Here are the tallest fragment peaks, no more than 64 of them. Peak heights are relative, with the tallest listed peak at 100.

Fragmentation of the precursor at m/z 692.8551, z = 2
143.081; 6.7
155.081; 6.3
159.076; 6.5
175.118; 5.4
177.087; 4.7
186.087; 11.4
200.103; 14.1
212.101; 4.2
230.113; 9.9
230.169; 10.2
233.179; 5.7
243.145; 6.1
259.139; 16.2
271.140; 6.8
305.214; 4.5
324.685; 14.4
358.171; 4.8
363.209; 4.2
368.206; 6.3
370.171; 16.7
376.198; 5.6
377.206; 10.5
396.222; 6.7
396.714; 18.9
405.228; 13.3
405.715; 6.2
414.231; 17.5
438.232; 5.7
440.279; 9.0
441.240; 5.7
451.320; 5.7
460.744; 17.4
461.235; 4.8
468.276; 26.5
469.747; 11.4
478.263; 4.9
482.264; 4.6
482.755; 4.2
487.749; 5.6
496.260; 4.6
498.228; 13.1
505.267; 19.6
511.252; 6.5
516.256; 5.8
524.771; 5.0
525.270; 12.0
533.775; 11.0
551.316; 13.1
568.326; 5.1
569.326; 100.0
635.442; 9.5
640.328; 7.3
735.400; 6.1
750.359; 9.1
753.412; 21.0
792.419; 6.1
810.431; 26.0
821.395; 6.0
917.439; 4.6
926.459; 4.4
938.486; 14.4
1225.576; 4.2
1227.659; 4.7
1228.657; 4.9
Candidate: (+304.21)-YTPSGQAGAAAS
Chance of being right: 99%
Formula: C53[13C]7H94N14[15N]2O21 | Precursor mass error: +0.1 ppm | Cleavages seen: 6 of 11 | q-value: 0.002 | From protein: Fructose-bisphosphate aldolase A (ALDOA, P04075) | Location: 343-354 | Organism: Homo sapiens | Peptide ends: one end was not made by the enzyme | Order taken from the database: P3-S4, A7-A10, A11-S12
Annotated peaks: 159.076 (y2-18), 177.087 (y2), 200.103 (int(AGA)), 230.113 (y3-18), 271.140 (int(AGAA)), 305.214 (whole tag), 358.171 (y5-18), 370.171 (int(PSGQ)), 440.279 (a1), 468.276 (b1), 498.228 (int(PSGQAG)), 551.316 (b2-18), 569.326 (b2), 735.400 (b4-18), 753.412 (b4), 792.419 (b5-18), 810.431 (b5), 917.439 (y11), 938.486 (b6)

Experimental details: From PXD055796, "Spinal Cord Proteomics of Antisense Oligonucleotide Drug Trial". This sample is of Homo sapiens origin. Recorded for this sample: run type: fraction series; material: spinal cord tissue; extract: high-pH reversed-phase peptide fraction; fraction: 58. The protease used was trypsin. How were the spectra acquired? On Orbitrap Astral, using HCD.